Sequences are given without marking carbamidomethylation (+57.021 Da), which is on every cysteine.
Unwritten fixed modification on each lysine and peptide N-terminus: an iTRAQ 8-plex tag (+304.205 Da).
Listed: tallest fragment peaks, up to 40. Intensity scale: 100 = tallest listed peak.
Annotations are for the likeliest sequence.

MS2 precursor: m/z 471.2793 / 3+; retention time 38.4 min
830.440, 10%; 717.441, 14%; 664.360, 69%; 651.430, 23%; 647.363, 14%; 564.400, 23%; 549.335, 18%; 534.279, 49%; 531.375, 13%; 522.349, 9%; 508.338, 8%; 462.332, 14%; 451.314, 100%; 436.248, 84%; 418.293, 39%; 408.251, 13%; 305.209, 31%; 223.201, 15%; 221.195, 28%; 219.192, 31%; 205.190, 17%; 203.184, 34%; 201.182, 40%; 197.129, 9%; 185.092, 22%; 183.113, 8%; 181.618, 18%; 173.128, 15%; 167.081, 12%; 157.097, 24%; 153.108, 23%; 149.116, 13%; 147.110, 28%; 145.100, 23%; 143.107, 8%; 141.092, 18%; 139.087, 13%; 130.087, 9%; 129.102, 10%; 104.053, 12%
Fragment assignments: y1 451.314 | b1 436.248 | b3 664.360 | intact tag 305.209 | y3 651.430 | y2 564.400 | b2 549.335 | a1 408.251 | imm(M) 104.053 | b5-H2O 830.440
Top candidate: MLDPSIK, 90%
Calculated mass: 1410.8366 Da
Intensity explained: 40%
Bond coverage: 6 of 6
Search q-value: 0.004
Protein match: Methionine adenosyltransferase 2 subunit beta (MAT2B, A0A8C2QS84)
Location: 320-326
Taxon: Capra hircus

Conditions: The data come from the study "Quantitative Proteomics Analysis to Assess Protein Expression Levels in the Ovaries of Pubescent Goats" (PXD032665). Taxonomy: Capra hircus. The sample: strain: Anhui white goat; material: ovary; itraq mix: prepubertal and pubertal ovaries. Enzyme: trypsin. Instrument = Q Exactive HF.